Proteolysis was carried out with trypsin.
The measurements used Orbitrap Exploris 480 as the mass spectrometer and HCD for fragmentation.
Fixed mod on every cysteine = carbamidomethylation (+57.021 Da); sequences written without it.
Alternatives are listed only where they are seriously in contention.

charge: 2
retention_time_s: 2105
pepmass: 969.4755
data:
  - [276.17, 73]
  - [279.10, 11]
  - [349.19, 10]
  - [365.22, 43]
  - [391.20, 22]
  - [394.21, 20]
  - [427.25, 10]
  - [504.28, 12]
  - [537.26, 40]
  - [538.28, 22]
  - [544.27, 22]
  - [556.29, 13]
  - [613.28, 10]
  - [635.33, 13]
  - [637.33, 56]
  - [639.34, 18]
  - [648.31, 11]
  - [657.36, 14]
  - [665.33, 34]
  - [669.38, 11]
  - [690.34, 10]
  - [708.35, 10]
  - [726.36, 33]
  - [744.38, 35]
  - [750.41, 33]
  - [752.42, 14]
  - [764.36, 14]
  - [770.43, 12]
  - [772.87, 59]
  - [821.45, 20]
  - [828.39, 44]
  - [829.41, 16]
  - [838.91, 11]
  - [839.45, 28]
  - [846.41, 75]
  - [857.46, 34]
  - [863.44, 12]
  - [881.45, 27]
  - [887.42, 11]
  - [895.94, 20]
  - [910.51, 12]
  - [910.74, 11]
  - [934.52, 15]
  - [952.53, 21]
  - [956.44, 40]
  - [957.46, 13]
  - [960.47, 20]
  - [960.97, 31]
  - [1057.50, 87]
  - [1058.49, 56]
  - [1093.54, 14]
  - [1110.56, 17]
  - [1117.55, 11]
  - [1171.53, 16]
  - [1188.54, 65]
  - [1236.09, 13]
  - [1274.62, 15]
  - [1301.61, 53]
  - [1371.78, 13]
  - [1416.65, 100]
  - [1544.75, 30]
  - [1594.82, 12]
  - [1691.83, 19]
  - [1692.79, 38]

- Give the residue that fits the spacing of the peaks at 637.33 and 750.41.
  The interval measures 113.08 and matches leucine or isoleucine (L/I), residue mass 113.08.

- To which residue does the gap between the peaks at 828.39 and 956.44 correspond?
  Spacing 128.05 -> glutamine (Q), residue mass 128.06.

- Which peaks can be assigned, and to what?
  [(276.17, "internal FK"), (365.22, "y_3"), (391.20, "internal FKD"), (394.21, "b_3"), (504.28, "internal FKDL"), (537.26, "y_5"), (637.33, "b_5"), (648.31, "y_6-NH3"), (665.33, "y_6"), (750.41, "b_6"), (764.36, "y_13-NH3^2+"), (772.87, "y_13^2+"), (828.39, "y_7"), (846.41, "y_14^2+"), (863.44, "b_7-H2O"), (881.45, "b_7"), (887.42, "b_15-H2O^2+"), (895.94, "y_15^2+"), (956.44, "y_8"), (960.47, "p-H2O^2+"), (960.97, "p-NH3^2+"), (1057.50, "y_9"), (1093.54, "b_9-NH3"), (1110.56, "b_9"), (1171.53, "y_10-NH3"), (1188.54, "y_10"), (1301.61, "y_11"), (1416.65, "y_12"), (1544.75, "y_13"), (1691.83, "y_14")]

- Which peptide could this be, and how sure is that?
    FVFKDLMTQYQGDFAK 0.99

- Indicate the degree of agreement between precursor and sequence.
  m/z (calc) = 969.4769; error = -1.5 ppm.

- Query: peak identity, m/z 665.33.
  Peak m/z 665.33 -> y_6: the last 6 residues (QGDFAK), charge 1+.

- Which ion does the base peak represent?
  m/z 1416.65 is identified as y_12, representing the last 12 residues (DLMTQYQGDFAK), charge 1+.

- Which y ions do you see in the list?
  y3, y5, y6, y7, y8, y9, y10, y11, y12, y13, y14 and y15.